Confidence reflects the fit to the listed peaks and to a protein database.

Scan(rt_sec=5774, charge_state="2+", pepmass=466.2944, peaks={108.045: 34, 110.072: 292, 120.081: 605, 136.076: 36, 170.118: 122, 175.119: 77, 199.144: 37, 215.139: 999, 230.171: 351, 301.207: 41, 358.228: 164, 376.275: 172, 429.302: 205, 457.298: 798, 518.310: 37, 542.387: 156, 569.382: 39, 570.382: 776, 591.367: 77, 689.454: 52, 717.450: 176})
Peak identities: [(120.081, "imm. F"), (215.139, "y2"), (230.171, "intact tag"), (301.207, "b1"), (358.228, "b2"), (429.302, "a3"), (457.298, "b3"), (542.387, "a4"), (570.382, "b4"), (689.454, "a5"), (717.450, "b5")]
Peptide call: (tmt)-AGVIFPV
Chance of being right: 95%
Chemical formula: C43[13C]4H75N8[15N]O10 | Error: +0.1 ppm | Intensity explained: 82% | Bonds covered: 5 of 6 | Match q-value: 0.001 | Observed mass: 930.574 Da | Termini: one end was not made by the enzyme

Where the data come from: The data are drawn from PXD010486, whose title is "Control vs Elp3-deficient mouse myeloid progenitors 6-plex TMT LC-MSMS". The sample was sourced from Mus musculus. Sample conditions: material: bone marrow myeloid progenitor cells (Lineage- Sca1- Kit+); genotypes mixed: control (Elp3 floxed) and Elp3-deficient (Elp3 floxed vav-iCre), 3 each. Cleavage enzyme: trypsin. Measured on Q Exactive.